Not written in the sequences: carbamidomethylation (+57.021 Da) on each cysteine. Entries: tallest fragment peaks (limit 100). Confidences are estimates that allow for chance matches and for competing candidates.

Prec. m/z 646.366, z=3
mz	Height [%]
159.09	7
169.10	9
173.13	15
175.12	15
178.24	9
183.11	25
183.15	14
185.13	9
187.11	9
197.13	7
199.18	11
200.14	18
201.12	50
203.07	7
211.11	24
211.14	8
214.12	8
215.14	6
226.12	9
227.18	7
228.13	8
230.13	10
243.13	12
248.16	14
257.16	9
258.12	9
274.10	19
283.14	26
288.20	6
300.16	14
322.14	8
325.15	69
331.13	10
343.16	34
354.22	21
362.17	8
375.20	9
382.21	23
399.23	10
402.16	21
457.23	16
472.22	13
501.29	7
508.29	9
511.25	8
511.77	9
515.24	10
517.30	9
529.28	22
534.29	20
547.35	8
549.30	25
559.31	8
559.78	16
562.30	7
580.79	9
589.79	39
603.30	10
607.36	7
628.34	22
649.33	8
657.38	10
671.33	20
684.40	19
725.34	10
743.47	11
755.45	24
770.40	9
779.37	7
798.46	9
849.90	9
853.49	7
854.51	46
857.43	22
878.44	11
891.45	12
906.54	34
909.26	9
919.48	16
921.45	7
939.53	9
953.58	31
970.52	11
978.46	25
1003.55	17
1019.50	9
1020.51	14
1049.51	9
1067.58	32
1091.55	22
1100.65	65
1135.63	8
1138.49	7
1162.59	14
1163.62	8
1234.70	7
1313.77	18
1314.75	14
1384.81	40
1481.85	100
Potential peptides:
1. EVNLPAGGVFVVAHSLVTK, 0.99
Mods: none | Elemental formula: C89H145N23O25 | Matched intensity: 39% | Bonds covered: 11 of 18 | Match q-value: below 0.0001 | From protein: Galactokinase (g.30255, A0A1B6EMD6) | Location: 245-263 | Measured neutral mass: 1936.076 Da
Assignments:
m/z 201.12: a2
m/z 211.11: b2-H2O
m/z 214.12: int GGV
m/z 226.12: int PAG
m/z 248.16: y2
m/z 283.14: int PAGG
m/z 325.15: b3-H2O
m/z 343.16: b3
m/z 382.21: int PAGGV
m/z 529.28: int PAGGVF
m/z 547.35: y5
m/z 657.38: y13^2+
m/z 684.40: y6
m/z 755.45: y7
m/z 854.51: y8
m/z 953.58: y9
m/z 1100.65: y10
m/z 1313.77: y13
m/z 1384.81: y14
m/z 1481.85: y15
Looks chimeric with: LPDHVSLEEAALLEPLSVGVHACK, 4+, precursor 646.84. Ions: b2 211.14, y4 515.24, b5 562.30, b6 649.33, y6 671.33, y7 770.40, y8 857.43, y9 970.52, b9 1020.51, y10 1067.58, b10 1091.55

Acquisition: Sample conditions: organism: Cuerna striata; material: spermatostyles (pooled from several males); extract: SDS-PAGE gel slice, in-gel tryptic digest; fraction: gel slice 2. Cleavage enzyme: trypsin. Analysis was carried out on Orbitrap Fusion Lumos.